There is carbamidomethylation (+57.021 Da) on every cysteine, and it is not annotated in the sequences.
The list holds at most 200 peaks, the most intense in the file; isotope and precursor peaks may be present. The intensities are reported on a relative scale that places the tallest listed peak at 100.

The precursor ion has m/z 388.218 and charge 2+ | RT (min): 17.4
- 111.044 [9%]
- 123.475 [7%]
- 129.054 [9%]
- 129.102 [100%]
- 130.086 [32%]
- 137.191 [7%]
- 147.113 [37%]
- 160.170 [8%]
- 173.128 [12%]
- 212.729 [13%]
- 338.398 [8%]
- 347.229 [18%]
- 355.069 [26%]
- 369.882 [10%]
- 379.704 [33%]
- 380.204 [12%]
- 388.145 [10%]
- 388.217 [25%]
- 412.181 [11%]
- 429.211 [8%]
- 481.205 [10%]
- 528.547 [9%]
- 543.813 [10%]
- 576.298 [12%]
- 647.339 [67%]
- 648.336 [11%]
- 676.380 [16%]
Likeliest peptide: KANDLSK
Conf.: 0.95
Elemental formula: C32H58N10O12; Theoretical neutral mass: 774.4236 Da; Share of listed intensity explained: 69%; Backbone bonds with an ion: 4 of 6; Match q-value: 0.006; Precursor neutral mass: 774.421 Da; Stretches of unproven order: N3-D4, L5-S6
Ion assignments:
129.102 → y1-H2O
130.086 → y1-NH3
147.113 → y1
347.229 → y3
379.704 → p-NH3++
380.204 → p-NH3++ isotope
388.217 → p++
412.181 → b4-NH3
429.211 → b4
576.298 → y5
647.339 → y6
648.336 → y6 isotope

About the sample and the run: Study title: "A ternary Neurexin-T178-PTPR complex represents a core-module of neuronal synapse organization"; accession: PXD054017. The study covers Mus musculus and Rattus norvegicus. Recorded for this sample: genotype: T178B knockdown (shRNA); treatment: affinity purification with anti-PTPRS; method: Q Exactive HF-X, HCD top25. Digested with trypsin.